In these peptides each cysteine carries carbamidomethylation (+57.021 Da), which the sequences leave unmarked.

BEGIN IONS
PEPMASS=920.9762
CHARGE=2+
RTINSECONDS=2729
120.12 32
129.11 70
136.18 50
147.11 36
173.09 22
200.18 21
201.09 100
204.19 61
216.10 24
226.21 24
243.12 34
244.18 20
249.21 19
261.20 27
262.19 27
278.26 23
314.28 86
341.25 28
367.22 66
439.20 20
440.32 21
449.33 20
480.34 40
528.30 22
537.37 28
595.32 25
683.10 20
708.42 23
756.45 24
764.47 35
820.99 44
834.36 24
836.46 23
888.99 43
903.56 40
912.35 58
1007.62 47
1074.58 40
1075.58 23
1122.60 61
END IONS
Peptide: AEIYNKDGNKLDLYGK (confidence 80%) or AEIYNKDGNKLDIYGK (confidence 20%)
Mass alone cannot separate the I and L versions.
Observed mass: 1839.938 Da
Assigned peaks (top candidate): 129.11 (y1-H2O); 136.18 (Imm-Y); 147.11 (y1); 173.09 (a2); 201.09 (b2); 204.19 (y2); 314.28 (b3); 367.22 (y3); 449.33 (a4); 480.34 (y4); 595.32 (y5); 683.10 (y12^2+); 708.42 (y6); 764.47 (y13^2+); 820.99 (y14^2+); 834.36 (b7); 836.46 (y7); 912.35 (p-H2O^2+); 1007.62 (y9); 1122.60 (y10)

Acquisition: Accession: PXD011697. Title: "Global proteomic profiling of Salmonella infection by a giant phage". Recorded for this sample: organism: Salmonella enterica serovar Typhimurium; material: cells; medium: M9CA medium with glucose. Proteins were subjected to digestion with trypsin. The experiment used Orbitrap Fusion Lumos as its mass spectrometer. Fragments were measured at unit resolution, so match them within 0.5 m/z.